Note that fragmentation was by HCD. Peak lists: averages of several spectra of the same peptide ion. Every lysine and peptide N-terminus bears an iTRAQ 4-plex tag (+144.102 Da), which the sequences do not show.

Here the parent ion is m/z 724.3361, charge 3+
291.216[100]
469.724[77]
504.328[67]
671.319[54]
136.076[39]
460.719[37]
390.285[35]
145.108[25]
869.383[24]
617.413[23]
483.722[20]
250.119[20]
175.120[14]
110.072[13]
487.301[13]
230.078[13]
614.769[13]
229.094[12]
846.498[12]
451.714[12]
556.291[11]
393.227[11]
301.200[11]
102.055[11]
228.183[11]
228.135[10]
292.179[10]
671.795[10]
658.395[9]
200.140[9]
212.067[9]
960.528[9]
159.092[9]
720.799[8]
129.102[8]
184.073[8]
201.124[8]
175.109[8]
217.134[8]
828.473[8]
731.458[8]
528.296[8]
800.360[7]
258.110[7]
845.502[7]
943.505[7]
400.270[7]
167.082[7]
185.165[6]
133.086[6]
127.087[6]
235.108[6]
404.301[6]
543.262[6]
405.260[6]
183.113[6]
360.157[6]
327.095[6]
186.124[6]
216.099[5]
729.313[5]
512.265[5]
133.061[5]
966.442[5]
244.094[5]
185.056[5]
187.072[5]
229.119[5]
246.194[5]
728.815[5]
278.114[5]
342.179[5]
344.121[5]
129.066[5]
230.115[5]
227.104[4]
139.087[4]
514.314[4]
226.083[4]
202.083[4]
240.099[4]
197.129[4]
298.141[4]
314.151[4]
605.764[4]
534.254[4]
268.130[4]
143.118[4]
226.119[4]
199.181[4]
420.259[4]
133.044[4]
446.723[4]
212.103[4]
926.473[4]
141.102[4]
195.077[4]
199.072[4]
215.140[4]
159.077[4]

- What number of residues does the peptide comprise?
  A total of 15 residues.

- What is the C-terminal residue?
  Lysine, written K.

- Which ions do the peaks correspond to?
  y1 +K = 291.216, y2 +V = 390.285, y3 +N = 504.328, y4 +I = 617.413, y5 +N = 731.458, y6 +N = 845.502, y7 +D = 960.528, b1 +F = 292.179, b2 +T = 393.227, b3 +Y = 556.291, b4 +D = 671.319, b5 +E = 800.360, y3-NH3 = 487.301, y6-NH3 = 828.473, y7-NH3 = 943.505, b6-H3PO4 = 869.383, b7-H3PO4 = 966.442, a3 = 528.296, internal NI-CO = 200.140, internal DN-CO = 202.083, internal NI = 228.135, internal NN = 229.094, internal DN = 230.078, internal NNI = 342.179, internal DNN = 344.121, internal PFD = 360.157, imm E = 102.055, imm Y = 136.076, whole tag = 145.108

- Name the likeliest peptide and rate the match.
  FTYDES(ph)PFDNNINVK - high

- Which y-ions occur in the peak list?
  y1, y2, y3, y4, y5, y6 and y7.

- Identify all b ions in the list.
  b1, b2, b3, b4 and b5.

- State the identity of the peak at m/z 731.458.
  The m/z 731.458 peak is y5, meaning the last 5 residues (NINVK), charge 1+.